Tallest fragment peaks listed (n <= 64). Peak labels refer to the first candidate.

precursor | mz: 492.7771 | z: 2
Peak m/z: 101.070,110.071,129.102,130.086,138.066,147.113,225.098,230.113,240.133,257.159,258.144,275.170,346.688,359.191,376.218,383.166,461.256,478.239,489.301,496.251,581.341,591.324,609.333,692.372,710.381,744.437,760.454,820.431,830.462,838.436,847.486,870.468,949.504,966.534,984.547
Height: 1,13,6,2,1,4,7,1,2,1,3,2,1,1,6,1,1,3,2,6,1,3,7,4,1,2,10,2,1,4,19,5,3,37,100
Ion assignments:
147.113  y1
275.170  y2
376.218  y3
489.301  y4
760.454  y7
847.486  y8
225.098  b2
383.166  b4
496.251  b5
609.333  b6
710.381  b7
838.436  b8
129.102  y1-H2O
130.086  y1-NH3
257.159  y2-H2O
258.144  y2-NH3
359.191  y3-NH3
830.462  y8-NH3
478.239  b5-H2O
591.324  b6-H2O
692.372  b7-H2O
346.688  b7-H2O²⁺
820.431  b8-H2O
581.341  a6
984.547  parent
101.070  immonium Q
110.071  immonium H
Proposed peptide: HSGTIITQK
Probability correct: 99%
Could also be: none in contention
Chemical formula: C42H73N13O14; Mass error: -0.4 ppm; Bonds covered: 7 of 8; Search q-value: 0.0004; Protein match: Protocadherin Fat 1 (FAT1, Q14517); Protein's organism: Homo sapiens; Precursor neutral mass: 983.540 Da

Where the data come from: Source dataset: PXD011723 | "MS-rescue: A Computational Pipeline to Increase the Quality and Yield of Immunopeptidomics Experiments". Source species: Homo sapiens. Immunopeptidomics of the Jurkat T-cell leukemia line, in which HLA class I peptides were isolated after cell lysis with different detergents at concentrations above or below their critical micelle concentration. The data serve to test a computational pipeline that refines peptide-spectrum assignment using the HLA allele binding specificities of the cell line. Recorded for this sample: strain: Jurkat; material: cells; health: T-cell acute lymphoblastic leukemia; treatment: lysis with sodium deoxycholate; dose: 0.25% (w/v); extract: HLA class I immunoprecipitation (W6/32); fraction: pooled even fractions. Protease: none. Instrument for these spectra: Orbitrap Fusion Lumos.